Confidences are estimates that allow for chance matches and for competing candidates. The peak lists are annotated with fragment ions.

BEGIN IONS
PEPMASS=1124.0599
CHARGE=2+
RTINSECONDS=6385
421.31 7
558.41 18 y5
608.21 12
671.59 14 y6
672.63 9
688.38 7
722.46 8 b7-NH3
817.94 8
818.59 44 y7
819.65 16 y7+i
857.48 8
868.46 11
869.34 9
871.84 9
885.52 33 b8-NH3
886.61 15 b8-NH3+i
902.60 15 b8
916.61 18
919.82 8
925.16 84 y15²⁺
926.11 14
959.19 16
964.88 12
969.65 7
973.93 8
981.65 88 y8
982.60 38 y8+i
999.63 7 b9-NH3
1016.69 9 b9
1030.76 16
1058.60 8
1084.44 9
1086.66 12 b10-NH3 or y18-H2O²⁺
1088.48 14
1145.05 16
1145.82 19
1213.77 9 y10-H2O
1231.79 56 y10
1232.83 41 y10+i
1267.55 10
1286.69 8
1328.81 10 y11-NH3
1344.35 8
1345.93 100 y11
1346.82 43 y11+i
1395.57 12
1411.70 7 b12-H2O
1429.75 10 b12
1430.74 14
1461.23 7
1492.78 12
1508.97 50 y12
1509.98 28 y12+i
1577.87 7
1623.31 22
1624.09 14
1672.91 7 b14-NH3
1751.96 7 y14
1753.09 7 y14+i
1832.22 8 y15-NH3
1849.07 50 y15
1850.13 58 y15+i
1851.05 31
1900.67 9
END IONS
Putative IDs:
#1 GINNPENYNSYYFLNLLAK (confidence 0.99)
Modifications: none; Molecular formula: C104H151N25O31; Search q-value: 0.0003; Measured neutral mass: 2246.105 Da

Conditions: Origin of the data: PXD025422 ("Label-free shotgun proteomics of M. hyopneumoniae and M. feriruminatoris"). The study's record names Mesomycoplasma hyopneumoniae 232 and Mycoplasma feriruminatoris. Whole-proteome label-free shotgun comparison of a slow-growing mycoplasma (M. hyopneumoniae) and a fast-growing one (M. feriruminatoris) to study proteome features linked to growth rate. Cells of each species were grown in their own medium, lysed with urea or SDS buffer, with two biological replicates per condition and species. Experimental condition: strain: 232; material: cells; medium: Hayflick medium without glucose with 0.5% sodium pyruvate; time: 48 h growth. Protease used: trypsin. Tandem mass spectra were obtained on LTQ Orbitrap Velos by means of CID fragmentation. Fragment masses are of low resolution, good to about 0.5 m/z.